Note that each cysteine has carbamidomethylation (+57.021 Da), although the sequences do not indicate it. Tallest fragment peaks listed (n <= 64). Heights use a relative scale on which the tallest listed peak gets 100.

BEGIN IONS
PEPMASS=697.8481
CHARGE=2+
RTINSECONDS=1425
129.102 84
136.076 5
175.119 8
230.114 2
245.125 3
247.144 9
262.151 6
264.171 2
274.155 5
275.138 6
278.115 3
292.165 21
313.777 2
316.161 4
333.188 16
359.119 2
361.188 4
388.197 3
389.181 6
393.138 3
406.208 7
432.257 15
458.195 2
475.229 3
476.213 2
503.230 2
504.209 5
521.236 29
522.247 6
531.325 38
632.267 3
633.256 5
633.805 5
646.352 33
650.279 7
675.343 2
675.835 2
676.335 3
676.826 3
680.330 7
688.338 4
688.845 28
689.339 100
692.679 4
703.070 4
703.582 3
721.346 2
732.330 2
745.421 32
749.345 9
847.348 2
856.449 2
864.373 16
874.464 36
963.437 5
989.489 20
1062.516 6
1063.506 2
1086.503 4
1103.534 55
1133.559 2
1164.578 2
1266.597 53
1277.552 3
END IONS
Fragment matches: 175.119 (y1); 262.151 (y2); 333.188 (y3); 432.257 (y4); 531.325 (y5); 646.352 (y6); 745.421 (y7); 874.464 (y8); 989.489 (y9); 1103.534 (y10); 1266.597 (y11); 633.805 (y11++); 292.165 (b2); 406.208 (b3); 521.236 (b4); 650.279 (b5); 749.345 (b6); 864.373 (b7); 963.437 (b8); 1062.516 (b9); 245.125 (y2-NH3); 316.161 (y3-NH3); 856.449 (y8-H2O); 1086.503 (y10-NH3); 274.155 (b2-H2O); 275.138 (b2-NH3); 388.197 (b3-H2O); 389.181 (b3-NH3); 503.230 (b4-H2O); 504.209 (b4-NH3); 632.267 (b5-H2O); 633.256 (b5-NH3); 847.348 (b7-NH3); 264.171 (a2); 688.845 (precursor-H2O++); 689.339 (precursor-NH3++); 278.115 (int(YN)); 359.119 (int(NDE)); 393.138 (int(YND)); 136.076 (imm(Y))
Peptide: KYNDEVDVVASR
Reliability: 99%
Formula: C59H95N17O22
Calculated mass: 1393.6838 Da
Explained intensity: 79%
Bonds covered: 11 of 11
Order not fixed by the main ion series: none

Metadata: Sample details: run type: standard. The method of fragmentation was HCD. The sample consists of synthetic peptides.